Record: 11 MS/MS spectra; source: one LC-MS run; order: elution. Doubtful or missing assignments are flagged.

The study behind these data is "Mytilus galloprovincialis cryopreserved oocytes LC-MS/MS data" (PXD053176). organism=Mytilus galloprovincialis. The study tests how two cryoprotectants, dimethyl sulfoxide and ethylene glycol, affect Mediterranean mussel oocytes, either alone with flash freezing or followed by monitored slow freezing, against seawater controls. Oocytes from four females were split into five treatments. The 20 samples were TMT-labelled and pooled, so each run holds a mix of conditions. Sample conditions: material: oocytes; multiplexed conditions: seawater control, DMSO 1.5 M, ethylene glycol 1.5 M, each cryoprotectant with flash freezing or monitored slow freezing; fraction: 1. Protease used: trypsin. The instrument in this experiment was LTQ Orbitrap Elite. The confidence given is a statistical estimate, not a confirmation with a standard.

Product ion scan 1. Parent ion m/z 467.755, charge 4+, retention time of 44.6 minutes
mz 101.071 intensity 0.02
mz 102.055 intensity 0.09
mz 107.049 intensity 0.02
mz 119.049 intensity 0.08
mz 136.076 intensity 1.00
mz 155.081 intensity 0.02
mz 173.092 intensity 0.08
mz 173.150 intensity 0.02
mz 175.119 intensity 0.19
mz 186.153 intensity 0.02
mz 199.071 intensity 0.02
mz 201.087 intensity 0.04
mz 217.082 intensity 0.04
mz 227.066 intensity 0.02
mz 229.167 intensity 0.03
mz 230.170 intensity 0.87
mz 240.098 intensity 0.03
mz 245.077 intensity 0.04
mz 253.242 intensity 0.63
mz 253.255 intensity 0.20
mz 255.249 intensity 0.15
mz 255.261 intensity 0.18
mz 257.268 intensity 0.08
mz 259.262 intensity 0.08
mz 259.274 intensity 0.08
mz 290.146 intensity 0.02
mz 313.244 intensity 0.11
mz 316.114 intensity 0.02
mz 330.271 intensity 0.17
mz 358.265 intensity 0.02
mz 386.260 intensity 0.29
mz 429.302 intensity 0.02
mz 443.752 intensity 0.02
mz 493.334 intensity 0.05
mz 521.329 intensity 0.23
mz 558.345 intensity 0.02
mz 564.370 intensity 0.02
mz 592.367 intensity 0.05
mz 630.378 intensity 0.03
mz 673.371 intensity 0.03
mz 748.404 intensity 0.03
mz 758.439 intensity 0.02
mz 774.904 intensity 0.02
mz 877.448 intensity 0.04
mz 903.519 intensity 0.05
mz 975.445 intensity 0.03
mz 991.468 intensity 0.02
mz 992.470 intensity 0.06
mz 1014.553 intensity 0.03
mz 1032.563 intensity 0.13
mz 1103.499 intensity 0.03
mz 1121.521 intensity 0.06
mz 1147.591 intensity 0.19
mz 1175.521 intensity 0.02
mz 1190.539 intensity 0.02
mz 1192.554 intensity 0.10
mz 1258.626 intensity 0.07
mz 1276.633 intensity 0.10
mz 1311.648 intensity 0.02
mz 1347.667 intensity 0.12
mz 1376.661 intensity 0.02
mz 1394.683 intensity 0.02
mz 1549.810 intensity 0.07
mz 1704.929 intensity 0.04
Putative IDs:
1. YK(+229.16)AEDEQQK(+229.16)DR (near certain)
Mods: a TMT 6/10/11-plex tag on K2 and a TMT 6/10/11-plex tag on K9
Cleavages seen: 8 of 10
Protein match: Heat shock 70kDa protein 1/8 (MGAL_10B072421, A0A8B6E734)
Annotation: y1 at 175.119, y2 at 290.146, y5 at 903.519, y6 at 1032.563, y7 at 1147.591, y8 at 1276.633, y9 at 1347.667, y10 at 1704.929, b2 at 521.329, b3 at 592.367, y3-NH3 at 630.378, y4-NH3 at 758.439, y5-NH3^2 at 443.752, y6-H2O at 1014.553, y8-H2O at 1258.626, a2 at 493.334, a3 at 564.370, internal-AED at 316.114, internal-K(+229.16)AE at 558.345, internal-K(+229.16)AED at 673.371, imm. Q at 101.071, imm. E at 102.055, imm. Y at 136.076, intact tag at 230.170

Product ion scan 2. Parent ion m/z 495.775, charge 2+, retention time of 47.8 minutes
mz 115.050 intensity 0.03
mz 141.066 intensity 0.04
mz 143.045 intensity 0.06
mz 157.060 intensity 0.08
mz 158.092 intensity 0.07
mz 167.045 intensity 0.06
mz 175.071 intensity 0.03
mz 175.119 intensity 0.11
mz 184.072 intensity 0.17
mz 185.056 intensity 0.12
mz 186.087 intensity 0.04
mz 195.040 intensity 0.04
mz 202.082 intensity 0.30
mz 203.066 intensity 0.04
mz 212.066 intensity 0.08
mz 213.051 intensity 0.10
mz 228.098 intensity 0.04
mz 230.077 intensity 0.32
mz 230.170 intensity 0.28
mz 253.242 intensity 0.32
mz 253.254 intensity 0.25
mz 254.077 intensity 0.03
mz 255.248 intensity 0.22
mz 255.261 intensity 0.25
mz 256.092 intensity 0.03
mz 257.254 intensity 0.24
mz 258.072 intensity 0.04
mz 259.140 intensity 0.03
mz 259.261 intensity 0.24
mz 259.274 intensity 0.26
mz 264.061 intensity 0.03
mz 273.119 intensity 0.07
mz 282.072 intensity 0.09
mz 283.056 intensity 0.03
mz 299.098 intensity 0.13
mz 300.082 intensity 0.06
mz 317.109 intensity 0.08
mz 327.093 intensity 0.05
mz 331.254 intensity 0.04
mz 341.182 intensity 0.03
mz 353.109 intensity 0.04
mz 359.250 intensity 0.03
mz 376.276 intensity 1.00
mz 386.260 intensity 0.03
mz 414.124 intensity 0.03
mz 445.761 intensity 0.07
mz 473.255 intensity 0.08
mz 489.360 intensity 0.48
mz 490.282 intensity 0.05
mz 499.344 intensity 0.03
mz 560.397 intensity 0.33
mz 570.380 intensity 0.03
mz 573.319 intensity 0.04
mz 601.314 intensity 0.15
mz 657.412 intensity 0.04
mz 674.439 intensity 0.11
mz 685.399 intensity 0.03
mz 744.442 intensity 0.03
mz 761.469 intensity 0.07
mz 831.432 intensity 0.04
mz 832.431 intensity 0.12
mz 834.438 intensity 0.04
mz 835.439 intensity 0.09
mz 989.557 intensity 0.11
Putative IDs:
1. NDSNAIK(+229.16) (near certain)
Mods: a TMT 6/10/11-plex tag on K7
Cleavages seen: 5 of 6
Protein match: ADP/ATP translocase (MGAL_10B012675, A0A8B6GV47)
Annotation: y1 at 376.276, y2 at 489.360, y3 at 560.397, y4 at 674.439, y5 at 761.469, b2 at 230.077, b3 at 317.109, y1-NH3 at 359.250, y4-NH3 at 657.412, y5-NH3 at 744.442, b2-H2O at 212.066, b2-NH3 at 213.051, b3-H2O at 299.098, b3-NH3 at 300.082, b4-NH3 at 414.124, a2 at 202.082, internal-NA-CO at 158.092, internal-DS-CO at 175.071, internal-DS-H2O at 185.056, internal-NA at 186.087, internal-DS at 203.066, internal-SNA at 273.119, intact tag at 230.170

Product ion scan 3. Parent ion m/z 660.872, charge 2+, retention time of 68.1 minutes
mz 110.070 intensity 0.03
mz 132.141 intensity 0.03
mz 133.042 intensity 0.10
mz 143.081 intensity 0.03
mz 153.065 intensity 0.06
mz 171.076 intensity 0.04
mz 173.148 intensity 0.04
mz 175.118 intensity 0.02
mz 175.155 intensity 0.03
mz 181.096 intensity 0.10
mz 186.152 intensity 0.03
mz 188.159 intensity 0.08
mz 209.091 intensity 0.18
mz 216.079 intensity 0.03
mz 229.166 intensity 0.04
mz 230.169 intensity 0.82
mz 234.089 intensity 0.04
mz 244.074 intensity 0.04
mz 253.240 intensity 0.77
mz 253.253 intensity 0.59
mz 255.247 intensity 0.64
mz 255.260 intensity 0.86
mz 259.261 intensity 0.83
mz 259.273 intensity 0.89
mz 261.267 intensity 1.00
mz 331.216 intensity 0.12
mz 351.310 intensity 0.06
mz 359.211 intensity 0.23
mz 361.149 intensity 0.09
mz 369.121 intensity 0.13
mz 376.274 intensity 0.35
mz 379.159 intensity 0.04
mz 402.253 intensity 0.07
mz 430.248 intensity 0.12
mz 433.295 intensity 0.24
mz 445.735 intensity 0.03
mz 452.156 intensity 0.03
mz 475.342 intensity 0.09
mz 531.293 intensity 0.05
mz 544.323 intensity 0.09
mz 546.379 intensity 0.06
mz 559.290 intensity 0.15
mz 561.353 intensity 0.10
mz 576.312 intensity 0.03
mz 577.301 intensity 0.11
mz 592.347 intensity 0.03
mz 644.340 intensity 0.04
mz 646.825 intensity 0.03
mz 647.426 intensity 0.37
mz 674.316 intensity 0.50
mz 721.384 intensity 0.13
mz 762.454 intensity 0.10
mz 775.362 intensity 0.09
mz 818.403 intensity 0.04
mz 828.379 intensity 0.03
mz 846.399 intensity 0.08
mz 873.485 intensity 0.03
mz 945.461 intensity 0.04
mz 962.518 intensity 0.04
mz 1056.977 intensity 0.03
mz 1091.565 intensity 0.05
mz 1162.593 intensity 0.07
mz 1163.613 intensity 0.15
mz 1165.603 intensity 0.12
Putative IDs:
1. (+229.16)-EAEN(+0.98)TAVK(+229.16) (near certain)
Mods: a TMT 6/10/11-plex tag on the N-terminus, deamidation on N4 and a TMT 6/10/11-plex tag on K8
Cleavages seen: 7 of 7
Protein match: Hypoxia up-regulated protein 1 (MGAL_10B092176A, A0A8B6D4X4)
Annotation: y1 at 376.274, y2 at 475.342, y3 at 546.379, y4 at 647.426, y5 at 762.454, b1 at 359.211, b2 at 430.248, b3 at 559.290, b4 at 674.316, b5 at 775.362, b6 at 846.399, b7 at 945.461, y6-H2O at 873.485, a1 at 331.216, a2 at 402.253, a3 at 531.293, a6 at 818.403, intact tag at 230.169

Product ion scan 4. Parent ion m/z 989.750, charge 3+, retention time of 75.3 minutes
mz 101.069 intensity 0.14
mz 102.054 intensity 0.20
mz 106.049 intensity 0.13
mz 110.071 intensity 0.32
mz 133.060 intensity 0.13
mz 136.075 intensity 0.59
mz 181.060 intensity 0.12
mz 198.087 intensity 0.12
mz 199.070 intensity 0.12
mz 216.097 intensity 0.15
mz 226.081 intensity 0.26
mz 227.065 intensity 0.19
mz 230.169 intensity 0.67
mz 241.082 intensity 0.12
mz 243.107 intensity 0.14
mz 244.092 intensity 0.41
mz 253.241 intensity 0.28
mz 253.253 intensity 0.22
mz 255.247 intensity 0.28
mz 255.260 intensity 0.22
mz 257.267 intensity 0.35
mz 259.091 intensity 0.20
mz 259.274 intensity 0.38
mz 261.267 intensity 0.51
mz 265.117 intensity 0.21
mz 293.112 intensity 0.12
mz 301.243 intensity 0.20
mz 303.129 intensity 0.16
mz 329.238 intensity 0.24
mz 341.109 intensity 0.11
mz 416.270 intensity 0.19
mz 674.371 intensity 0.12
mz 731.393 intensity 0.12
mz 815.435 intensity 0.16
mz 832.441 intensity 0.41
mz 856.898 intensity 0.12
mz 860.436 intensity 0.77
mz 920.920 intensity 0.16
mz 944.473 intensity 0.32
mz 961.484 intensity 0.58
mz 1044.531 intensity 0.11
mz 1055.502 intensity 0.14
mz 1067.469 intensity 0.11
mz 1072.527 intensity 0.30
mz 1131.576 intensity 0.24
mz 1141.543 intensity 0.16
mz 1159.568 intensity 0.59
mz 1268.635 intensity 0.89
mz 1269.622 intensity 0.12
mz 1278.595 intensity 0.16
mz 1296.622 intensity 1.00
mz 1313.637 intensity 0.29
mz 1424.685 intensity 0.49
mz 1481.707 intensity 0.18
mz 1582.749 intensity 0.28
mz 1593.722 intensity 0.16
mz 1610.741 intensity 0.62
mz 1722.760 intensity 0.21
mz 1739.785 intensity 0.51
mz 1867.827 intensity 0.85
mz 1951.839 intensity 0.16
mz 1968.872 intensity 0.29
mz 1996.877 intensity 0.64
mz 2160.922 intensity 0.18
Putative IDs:
1. (+229.16)-WRNEEQSHQGEEEEYQN(+0.98)QDQSS (toss-up)
2. (+229.16)-WRNEEQSHQGEEEEYQ(+0.98)NQDQSS (long shot)
3. (+229.16)-WRNEEQSHQGEEEEYQNQ(+0.98)DQSS (long shot)
Protein match: Single-stranded DNA-binding protein (MGAL_10B085049, A0A8B6HJ84)
Annotation (best match): y1 at 106.049, b4 at 815.435, b5 at 944.473, b6 at 1072.527, b7 at 1159.568, b8 at 1296.622, b9 at 1424.685, b10 at 1481.707, b11 at 1610.741, b12 at 1739.785, b15 at 2160.922, y3-H2O at 303.129, b6-NH3 at 1055.502, b7-H2O at 1141.543, b8-H2O at 1278.595, b11-NH3 at 1593.722, b12-NH3 at 1722.760, a6 at 1044.531, a7 at 1131.576, a8 at 1268.635, a11 at 1582.749, imm. Q at 101.069, imm. E at 102.054, imm. H at 110.071, imm. Y at 136.075, intact tag at 230.169

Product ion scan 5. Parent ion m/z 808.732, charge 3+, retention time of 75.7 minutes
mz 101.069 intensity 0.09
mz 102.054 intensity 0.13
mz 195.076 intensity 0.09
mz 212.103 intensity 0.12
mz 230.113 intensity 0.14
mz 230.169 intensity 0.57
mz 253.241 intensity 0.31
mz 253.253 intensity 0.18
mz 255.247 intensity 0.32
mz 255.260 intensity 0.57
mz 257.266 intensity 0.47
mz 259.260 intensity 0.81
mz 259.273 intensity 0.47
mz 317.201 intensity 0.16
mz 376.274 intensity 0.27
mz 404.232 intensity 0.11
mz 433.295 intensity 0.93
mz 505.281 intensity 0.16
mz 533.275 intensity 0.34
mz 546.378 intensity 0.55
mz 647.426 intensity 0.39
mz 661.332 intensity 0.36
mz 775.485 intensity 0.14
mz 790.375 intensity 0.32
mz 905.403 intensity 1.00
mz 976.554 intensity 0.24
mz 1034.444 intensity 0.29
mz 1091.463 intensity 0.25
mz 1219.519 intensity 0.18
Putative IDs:
1. (+229.16)-SSEQEDEGQTQSNQTLGK(+229.16) (near certain)
Mods: a TMT 6/10/11-plex tag on the N-terminus and a TMT 6/10/11-plex tag on K18
Cleavages seen: 15 of 17
Peptide ends: one end was not made by the enzyme
Annotation: y1 at 376.274, y2 at 433.295, y3 at 546.378, y4 at 647.426, y5 at 775.485, y7 at 976.554, b1 at 317.201, b2 at 404.232, b3 at 533.275, b4 at 661.332, b5 at 790.375, b6 at 905.403, b7 at 1034.444, b8 at 1091.463, b9 at 1219.519, a3 at 505.281, internal-QT-H2O at 212.103, internal-QT at 230.113, imm. Q at 101.069, imm. E at 102.054, intact tag at 230.169

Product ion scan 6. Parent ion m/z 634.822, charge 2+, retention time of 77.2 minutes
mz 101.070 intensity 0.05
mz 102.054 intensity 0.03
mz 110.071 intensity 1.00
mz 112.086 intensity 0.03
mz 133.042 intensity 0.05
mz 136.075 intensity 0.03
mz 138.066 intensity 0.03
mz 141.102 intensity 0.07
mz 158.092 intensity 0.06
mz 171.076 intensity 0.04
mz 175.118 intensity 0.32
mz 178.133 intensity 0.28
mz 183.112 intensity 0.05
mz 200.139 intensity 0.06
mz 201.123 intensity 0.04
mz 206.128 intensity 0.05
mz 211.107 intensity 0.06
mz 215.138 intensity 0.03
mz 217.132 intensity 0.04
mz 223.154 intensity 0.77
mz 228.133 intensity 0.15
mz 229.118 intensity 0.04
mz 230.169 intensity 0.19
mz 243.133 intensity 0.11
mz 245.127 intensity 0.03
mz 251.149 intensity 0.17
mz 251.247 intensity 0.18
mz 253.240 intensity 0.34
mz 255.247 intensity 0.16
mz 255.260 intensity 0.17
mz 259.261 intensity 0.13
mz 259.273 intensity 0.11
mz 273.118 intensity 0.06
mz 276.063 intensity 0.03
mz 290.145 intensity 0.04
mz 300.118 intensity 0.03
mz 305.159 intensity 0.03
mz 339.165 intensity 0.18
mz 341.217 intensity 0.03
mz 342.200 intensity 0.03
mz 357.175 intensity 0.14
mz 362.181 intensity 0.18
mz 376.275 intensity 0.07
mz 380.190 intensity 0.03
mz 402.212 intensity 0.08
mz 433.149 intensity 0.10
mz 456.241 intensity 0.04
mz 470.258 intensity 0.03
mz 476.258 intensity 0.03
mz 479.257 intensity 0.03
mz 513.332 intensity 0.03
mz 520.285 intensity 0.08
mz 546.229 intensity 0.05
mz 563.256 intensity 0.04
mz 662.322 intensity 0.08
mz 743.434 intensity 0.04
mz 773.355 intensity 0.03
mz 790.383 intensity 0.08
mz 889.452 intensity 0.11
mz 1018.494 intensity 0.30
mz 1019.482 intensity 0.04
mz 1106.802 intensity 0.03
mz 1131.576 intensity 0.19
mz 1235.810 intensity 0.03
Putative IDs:
1. HIEVQVLC(+57.02)DR (near certain)
Mods: carbamidomethylation on C8
Cleavages seen: 8 of 9
Protein match: propionyl-CoA carboxylase (MGAL_10B082109, A0A8B6C0S4)
Annotation: y1 at 175.118, y2 at 290.145, y4 at 563.256, y5 at 662.322, y6 at 790.383, y7 at 889.452, y8 at 1018.494, y9 at 1131.576, b2 at 251.149, b3 at 380.190, b4 at 479.257, y1-NH3 at 158.092, y2-NH3 at 273.118, y3-NH3 at 433.149, y4-NH3 at 546.229, y6-NH3 at 773.355, b3-H2O at 362.181, a2 at 223.154, internal-VQ-CO at 200.139, internal-EV-CO at 201.123, internal-EV-H2O at 211.107, internal-IE-CO at 215.138, internal-VQ at 228.133, internal-EV at 229.118, internal-IE at 243.133, internal-C(+57.02)D at 276.063, internal-EVQ-H2O at 339.165, internal-QVL at 341.217, internal-IEV at 342.200, internal-EVQ at 357.175, internal-EVQV at 456.241, internal-IEVQ at 470.258, imm. Q at 101.070, imm. E at 102.054, imm. H at 110.071, imm. R-NH3 at 112.086, imm. C(cam) at 133.042

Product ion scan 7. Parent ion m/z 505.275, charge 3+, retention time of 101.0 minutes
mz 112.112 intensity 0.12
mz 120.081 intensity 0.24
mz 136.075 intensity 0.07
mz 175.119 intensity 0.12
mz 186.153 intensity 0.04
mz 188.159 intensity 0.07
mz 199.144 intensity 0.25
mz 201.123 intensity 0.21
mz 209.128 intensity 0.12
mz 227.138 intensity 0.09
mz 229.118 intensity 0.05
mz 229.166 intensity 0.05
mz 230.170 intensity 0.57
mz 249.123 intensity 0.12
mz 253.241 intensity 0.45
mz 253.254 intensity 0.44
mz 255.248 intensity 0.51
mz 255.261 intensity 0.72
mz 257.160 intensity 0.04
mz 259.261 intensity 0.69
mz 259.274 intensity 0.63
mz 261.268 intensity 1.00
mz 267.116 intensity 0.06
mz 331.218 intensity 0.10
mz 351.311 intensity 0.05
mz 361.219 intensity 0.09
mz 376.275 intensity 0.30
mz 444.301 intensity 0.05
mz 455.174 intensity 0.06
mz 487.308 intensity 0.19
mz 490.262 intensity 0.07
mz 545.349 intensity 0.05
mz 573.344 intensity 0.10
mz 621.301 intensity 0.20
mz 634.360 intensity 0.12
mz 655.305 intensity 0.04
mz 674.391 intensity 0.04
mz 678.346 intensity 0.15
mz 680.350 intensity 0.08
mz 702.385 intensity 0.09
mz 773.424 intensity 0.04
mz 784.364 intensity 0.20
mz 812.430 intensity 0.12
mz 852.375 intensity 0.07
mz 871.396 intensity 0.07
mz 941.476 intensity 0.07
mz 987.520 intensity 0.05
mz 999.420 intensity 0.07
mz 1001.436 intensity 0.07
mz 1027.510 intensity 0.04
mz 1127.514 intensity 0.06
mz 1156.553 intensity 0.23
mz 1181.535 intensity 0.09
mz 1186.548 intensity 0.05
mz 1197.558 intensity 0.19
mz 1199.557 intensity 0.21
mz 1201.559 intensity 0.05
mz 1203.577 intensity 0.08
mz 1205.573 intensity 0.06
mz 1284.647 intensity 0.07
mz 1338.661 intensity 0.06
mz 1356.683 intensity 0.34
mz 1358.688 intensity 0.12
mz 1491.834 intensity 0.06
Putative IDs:
1. (+229.16)-TIEEAVDEK(+229.16), carrying a sodium ion in place of a proton (+21.982 Da) at an undetermined site (toss-up)
Annotation: y1 at 376.275, y5 at 812.430, y6 at 941.476, b1 at 331.218, b2 at 444.301, b3 at 573.344, b4 at 702.385, b5 at 773.424, b7 at 987.520, a3 at 545.349, a4 at 674.391, intact tag at 230.170

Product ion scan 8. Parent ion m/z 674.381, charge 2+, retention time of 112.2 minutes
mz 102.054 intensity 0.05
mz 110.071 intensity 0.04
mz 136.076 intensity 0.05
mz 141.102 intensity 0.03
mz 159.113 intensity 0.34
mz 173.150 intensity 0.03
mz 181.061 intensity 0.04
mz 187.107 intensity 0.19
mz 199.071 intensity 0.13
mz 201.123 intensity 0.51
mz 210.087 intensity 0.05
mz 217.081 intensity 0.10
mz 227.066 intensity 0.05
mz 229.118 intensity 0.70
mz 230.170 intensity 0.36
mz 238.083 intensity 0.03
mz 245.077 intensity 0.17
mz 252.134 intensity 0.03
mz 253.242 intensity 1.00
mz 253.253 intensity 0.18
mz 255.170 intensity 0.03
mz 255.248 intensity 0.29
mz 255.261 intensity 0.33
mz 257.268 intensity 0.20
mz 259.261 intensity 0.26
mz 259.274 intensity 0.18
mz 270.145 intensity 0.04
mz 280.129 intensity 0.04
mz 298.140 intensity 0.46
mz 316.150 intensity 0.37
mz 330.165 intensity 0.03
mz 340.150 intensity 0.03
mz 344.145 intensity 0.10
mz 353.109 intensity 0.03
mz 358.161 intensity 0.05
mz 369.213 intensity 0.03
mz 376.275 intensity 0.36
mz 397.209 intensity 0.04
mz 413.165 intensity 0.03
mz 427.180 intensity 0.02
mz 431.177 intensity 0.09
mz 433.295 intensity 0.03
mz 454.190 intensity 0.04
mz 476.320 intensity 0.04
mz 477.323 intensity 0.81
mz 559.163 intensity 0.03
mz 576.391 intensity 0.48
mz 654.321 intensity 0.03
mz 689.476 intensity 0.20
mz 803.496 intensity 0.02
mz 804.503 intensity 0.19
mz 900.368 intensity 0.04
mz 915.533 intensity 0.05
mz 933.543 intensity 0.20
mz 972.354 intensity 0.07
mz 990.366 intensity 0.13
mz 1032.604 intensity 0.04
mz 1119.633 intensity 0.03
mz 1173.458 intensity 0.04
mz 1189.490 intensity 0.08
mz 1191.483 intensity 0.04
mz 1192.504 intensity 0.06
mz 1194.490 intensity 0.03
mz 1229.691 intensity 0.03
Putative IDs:
1. VESVEDLVTK(+229.16) (near certain)
Mods: a TMT 6/10/11-plex tag on K10
Cleavages seen: 8 of 9
Protein match: Electron transfer flavoprotein subunit beta (MGAL_10B014513, A0A8B6FWX7)
Annotation: y1 at 376.275, y2 at 477.323, y3 at 576.391, y4 at 689.476, y5 at 804.503, y6 at 933.543, y7 at 1032.604, b2 at 229.118, b3 at 316.150, y6-H2O at 915.533, b3-H2O at 298.140, b4-H2O at 397.209, a2 at 201.123, internal-SV-CO at 159.113, internal-SV at 187.107, internal-ES-H2O at 199.071, internal-ES at 217.081, internal-ED-H2O at 227.066, internal-ED at 245.077, internal-EDL-H2O at 340.150, internal-VED at 344.145, internal-EDL at 358.161, internal-SVED at 431.177, imm. E at 102.054, intact tag at 230.170

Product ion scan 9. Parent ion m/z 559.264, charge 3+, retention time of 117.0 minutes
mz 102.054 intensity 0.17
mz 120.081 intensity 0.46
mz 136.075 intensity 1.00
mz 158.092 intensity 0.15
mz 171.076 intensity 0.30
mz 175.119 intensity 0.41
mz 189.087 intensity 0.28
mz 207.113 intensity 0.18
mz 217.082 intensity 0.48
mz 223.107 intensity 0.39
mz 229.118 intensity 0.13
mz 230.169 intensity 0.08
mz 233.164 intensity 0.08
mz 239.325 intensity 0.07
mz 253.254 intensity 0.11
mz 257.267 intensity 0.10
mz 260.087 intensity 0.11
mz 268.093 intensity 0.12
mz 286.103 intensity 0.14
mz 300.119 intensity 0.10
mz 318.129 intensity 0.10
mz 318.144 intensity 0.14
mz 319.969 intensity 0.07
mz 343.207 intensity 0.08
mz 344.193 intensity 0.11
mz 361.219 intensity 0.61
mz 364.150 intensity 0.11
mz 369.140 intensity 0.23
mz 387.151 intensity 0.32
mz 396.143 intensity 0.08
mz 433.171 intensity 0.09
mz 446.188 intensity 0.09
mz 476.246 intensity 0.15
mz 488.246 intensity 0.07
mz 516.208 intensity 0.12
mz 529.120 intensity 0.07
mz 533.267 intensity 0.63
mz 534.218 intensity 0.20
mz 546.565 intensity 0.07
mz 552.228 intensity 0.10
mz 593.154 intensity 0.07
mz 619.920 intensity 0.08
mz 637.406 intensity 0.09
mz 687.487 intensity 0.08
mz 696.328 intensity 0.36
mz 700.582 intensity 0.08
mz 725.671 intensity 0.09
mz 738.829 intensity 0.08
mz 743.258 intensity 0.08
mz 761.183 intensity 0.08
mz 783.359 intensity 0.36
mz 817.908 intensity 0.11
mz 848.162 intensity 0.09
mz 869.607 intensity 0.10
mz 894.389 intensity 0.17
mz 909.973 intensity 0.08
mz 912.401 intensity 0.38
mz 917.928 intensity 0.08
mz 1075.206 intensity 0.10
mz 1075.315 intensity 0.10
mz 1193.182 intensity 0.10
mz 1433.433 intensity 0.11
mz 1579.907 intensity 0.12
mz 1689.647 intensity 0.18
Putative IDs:
1. TDTSFIVESYGDSVR (near certain)
Mods: none
Cleavages seen: 10 of 14
Protein match: Uncharacterized protein (MGAL_10B007170, A0A8B6D801)
Annotation: y1 at 175.119, y3 at 361.219, y4 at 476.246, y5 at 533.267, y6 at 696.328, y7 at 783.359, y8 at 912.401, b2 at 217.082, b3 at 318.129, b5 at 552.228, y1-NH3 at 158.092, y3-H2O at 343.207, y3-NH3 at 344.193, y8-H2O at 894.389, b3-H2O at 300.119, b4-H2O at 387.151, b5-H2O at 534.218, a2 at 189.087, internal-VE at 229.118, internal-GDS at 260.087, imm. E at 102.054, imm. F at 120.081, imm. Y at 136.075

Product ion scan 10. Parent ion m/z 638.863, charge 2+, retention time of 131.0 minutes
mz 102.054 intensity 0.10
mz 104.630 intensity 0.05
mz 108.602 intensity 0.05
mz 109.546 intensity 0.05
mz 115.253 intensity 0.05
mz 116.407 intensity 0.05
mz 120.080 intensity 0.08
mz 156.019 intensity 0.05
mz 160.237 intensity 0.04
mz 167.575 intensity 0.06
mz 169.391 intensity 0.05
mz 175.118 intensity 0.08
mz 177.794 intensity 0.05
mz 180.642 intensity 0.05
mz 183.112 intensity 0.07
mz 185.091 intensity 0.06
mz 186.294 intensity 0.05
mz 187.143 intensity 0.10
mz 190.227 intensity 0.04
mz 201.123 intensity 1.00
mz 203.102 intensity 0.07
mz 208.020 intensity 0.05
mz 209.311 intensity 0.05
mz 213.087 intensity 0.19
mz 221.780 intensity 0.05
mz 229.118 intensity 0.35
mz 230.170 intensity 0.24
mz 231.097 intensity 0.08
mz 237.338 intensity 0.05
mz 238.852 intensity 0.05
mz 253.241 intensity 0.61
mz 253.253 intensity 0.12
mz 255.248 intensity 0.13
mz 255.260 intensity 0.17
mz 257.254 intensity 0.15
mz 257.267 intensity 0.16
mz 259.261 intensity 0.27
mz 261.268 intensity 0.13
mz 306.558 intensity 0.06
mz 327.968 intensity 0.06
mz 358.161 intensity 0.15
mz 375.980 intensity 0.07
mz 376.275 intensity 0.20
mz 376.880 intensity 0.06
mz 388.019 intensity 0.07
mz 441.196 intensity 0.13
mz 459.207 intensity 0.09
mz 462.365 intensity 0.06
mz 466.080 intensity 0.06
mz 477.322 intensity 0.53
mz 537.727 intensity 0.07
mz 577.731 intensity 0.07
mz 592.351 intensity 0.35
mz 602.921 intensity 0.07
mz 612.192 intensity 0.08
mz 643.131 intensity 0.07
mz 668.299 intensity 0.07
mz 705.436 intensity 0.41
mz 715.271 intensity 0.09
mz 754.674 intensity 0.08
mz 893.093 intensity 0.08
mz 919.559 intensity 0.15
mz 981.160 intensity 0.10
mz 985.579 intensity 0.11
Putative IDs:
1. DLETIIDTK(+229.16) (near certain)
Mods: a TMT 6/10/11-plex tag on K9
Cleavages seen: 7 of 8
Protein match: Vitellogenin domain-containing protein (MGAL_10B068583, A0A8B6DJL7)
Annotation: y1 at 376.275, y2 at 477.322, y3 at 592.351, y4 at 705.436, y6 at 919.559, b2 at 229.118, b3 at 358.161, b4 at 459.207, b4-H2O at 441.196, a2 at 201.123, internal-ET-CO at 203.102, internal-ET-H2O at 213.087, internal-ET at 231.097, imm. E at 102.054, intact tag at 230.170

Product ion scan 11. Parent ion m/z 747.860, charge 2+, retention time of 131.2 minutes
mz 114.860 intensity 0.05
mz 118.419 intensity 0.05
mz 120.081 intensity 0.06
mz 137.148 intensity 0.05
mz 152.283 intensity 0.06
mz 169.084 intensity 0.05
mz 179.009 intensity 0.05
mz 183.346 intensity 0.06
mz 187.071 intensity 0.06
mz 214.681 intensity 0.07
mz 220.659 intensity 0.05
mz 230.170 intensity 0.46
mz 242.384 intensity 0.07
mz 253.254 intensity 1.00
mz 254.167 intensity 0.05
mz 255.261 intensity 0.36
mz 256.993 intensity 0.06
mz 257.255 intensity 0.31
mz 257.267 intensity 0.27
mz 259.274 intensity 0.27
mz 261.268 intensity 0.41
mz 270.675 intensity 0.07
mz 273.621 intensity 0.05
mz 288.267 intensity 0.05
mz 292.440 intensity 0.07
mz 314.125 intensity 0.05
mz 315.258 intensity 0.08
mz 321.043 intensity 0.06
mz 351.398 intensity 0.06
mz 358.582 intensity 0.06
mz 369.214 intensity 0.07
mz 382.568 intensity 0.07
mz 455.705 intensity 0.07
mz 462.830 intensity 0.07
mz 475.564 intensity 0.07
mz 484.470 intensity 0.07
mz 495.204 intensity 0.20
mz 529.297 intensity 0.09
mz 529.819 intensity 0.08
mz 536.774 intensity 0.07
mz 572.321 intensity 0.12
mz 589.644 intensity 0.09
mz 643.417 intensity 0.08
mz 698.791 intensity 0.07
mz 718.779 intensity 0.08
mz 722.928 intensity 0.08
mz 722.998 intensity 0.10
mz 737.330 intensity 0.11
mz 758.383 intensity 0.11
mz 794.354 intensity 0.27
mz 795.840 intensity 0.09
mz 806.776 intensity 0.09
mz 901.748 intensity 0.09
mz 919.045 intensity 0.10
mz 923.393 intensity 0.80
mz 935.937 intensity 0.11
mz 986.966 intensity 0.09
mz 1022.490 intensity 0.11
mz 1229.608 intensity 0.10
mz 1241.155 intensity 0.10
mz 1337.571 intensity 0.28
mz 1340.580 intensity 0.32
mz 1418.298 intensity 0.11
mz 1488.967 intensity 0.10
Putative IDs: no peptide assigned